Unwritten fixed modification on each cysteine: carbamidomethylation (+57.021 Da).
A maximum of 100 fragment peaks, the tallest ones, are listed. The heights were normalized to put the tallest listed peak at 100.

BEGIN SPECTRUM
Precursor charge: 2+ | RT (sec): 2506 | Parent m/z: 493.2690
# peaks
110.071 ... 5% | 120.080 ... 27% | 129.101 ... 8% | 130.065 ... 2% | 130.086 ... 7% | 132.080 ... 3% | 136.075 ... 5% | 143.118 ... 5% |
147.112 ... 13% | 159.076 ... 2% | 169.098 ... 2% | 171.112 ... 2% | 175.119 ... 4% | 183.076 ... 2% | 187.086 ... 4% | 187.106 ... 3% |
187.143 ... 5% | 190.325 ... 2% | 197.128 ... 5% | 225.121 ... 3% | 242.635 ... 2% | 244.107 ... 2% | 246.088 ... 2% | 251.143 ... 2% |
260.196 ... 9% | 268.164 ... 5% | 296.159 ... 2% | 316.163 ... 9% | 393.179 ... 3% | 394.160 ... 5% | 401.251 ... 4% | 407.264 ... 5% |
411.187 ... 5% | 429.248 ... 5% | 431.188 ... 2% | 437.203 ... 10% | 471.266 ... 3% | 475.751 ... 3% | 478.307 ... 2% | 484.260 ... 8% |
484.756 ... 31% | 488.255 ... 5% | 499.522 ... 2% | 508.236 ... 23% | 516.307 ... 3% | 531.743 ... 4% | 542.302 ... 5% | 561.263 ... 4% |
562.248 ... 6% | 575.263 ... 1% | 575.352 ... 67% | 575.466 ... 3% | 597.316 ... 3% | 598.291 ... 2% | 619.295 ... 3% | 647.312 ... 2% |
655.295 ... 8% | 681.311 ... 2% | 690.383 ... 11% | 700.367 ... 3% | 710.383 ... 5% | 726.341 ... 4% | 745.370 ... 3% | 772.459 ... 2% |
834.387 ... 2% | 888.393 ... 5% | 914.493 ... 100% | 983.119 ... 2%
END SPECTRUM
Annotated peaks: {"120.080": "Imm-F", "129.101": "y1-H2O", "130.086": "y1-NH3", "147.112": "y1", "169.098": "PA internal", "183.076": "b2", "197.128": "Q(-nh3)L-CO internal", "225.121": "Q(-nh3)L internal", "260.196": "y2", "268.164": "a3", "296.159": "b3", "316.163": "PAF internal", "393.179": "b4-H2O", "394.160": "b4-NH3", "407.264": "y3", "411.187": "b4", "429.248": "PAFI internal", "431.188": "DPAF internal", "437.203": "Q(-nh3)LDP internal", "478.307": "y4", "484.260": "precursor-H2O^2+", "484.756": "precursor-NH3^2+", "508.236": "b5", "561.263": "b6-H2O", "562.248": "b6-NH3", "575.352": "y5", "690.383": "y6", "726.341": "b7", "914.493": "y8"}
Candidates, best first:
* AQ(-nh3)LDPAFIK: likely
Observed mass: 984.523 Da

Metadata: The sample derives from Homo sapiens. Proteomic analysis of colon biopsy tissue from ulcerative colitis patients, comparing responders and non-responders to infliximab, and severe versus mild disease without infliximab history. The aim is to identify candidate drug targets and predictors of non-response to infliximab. Sample conditions: material: colon biopsy tissue; clinical group: severe ulcerative colitis; treatment: none (no infliximab history). The digestion used trypsin. Peptides were fragmented with HCD and the spectra were recorded on Orbitrap Exploris 480.